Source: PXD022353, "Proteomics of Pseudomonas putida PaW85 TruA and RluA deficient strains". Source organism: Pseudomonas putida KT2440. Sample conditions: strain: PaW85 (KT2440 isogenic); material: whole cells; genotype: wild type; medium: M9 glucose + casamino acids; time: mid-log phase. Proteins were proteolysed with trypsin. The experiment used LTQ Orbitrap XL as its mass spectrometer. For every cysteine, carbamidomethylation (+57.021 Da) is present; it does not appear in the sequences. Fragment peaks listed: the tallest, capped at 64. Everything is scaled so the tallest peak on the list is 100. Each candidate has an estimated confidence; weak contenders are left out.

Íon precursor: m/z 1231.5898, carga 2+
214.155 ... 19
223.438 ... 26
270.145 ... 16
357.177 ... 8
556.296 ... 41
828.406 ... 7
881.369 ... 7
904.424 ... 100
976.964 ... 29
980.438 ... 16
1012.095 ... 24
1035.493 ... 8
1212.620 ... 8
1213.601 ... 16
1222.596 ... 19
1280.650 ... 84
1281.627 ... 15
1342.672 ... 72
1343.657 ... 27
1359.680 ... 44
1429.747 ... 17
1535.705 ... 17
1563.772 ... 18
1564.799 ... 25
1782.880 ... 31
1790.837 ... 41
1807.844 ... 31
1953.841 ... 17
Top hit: QLDGSVEVVREFGFEDYVSSLS (confidence 90%)
Modified residues: none
Molecular formula: C109H164N26O39
Calculated mass: 2461.1649 Da
Precursor error: +0.1 ppm
Backbone bonds with an ion: 8 of 21
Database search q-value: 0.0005
Source protein: Carboxynorspermidine/carboxyspermidine decarboxylase (nspC, Q88IS0)
Location: 344-365
Order not fixed by the main ion series: Q1-D3, G4-V8, R10-E11, G13-F14, E15-D16, Y17-V18, S19-S22
Ion assignments: [(214.155, "a2"), (357.177, "b3"), (828.406, "b8"), (904.424, "b16++"), (976.964, "b17-H2O++"), (1035.493, "b18++"), (1212.620, "b11"), (1222.596, "precursor-H2O++"), (1342.672, "b12-NH3"), (1359.680, "b12"), (1535.705, "y13"), (1563.772, "b14"), (1790.837, "b16-NH3"), (1807.844, "b16")]